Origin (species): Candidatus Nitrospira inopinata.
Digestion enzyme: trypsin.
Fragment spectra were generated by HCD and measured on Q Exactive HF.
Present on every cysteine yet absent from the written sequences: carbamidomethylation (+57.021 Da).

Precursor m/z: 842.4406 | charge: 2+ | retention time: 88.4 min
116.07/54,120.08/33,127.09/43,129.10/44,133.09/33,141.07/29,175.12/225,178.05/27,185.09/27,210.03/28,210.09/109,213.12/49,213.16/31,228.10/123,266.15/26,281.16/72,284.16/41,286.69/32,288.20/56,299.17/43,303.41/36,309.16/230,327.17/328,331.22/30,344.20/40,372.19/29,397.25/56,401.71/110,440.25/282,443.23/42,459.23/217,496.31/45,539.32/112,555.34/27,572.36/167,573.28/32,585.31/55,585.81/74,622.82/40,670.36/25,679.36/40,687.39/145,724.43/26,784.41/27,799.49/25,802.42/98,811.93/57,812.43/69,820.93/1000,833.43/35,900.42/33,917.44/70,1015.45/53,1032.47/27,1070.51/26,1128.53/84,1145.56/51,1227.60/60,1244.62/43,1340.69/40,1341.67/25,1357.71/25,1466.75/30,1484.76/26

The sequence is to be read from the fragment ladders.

Precursor neutral mass is 1682.867 Da (m/z 842.4406, charge state 2+).

y series read C-terminus first; origin at water plus a proton (19.018):
y1 175.12: +156.10 = R
y2 331.22: +156.10 = R
y4 572.36: +241.14 = possibly L/I + Q
y5 687.39: +115.03 = D
y6 802.42: +115.03 = D
y7 917.44: +115.02 = D
y8 1032.47: +115.03 = D
y9 1145.56: +113.09 = L/I
y10 1244.62: +99.06 = V
y11 1357.71: +113.09 = L/I
Interval from the last y ion to the full peptide (MH+): 326.16 = residues left unassigned

Reading the b ions from the N-terminus, with a proton (1.007) as the start:
b1 141.07: +140.06 = P with the terminal +43.01
b2 228.10: +87.03 = S
b3 327.17: +99.07 = V
b4 440.25: +113.08 = L/I
b5 539.32: +99.07 = V

So far the sequence reads [+43.0058]-PSVLVLDDDD{241.14}RR, with masses in place of the unread parts. L stands for leucine or isoleucine, which have the same mass.

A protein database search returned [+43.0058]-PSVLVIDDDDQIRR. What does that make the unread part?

- QI: calculated 241.143, observed 241.14
Peptide mass: 1682.859 Da (calculated).

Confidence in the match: 90%
Marked peaks: 141.07 = b1, 175.12 = y1, 210.09 = b2-H2O, 213.16 = int. VL, 228.10 = b2, 299.17 = a3, 309.16 = b3-H2O, 327.17 = b3, 331.22 = y2, 440.25 = b4, 459.23 = y7 2+, 539.32 = b5, 555.34 = y4-NH3, 572.36 = y4, 573.28 = y9 2+, 622.82 = y10 2+, 670.36 = y5-NH3, 679.36 = y11 2+, 687.39 = y5, 784.41 = y6-H2O, 802.42 = y6, 833.43 = parent-H2O 2+, 900.42 = y7-NH3, 917.44 = y7, 1015.45 = y8-NH3, 1032.47 = y8, 1128.53 = y9-NH3, 1145.56 = y9, 1227.60 = y10-NH3, 1244.62 = y10, 1340.69 = y11-NH3, 1357.71 = y11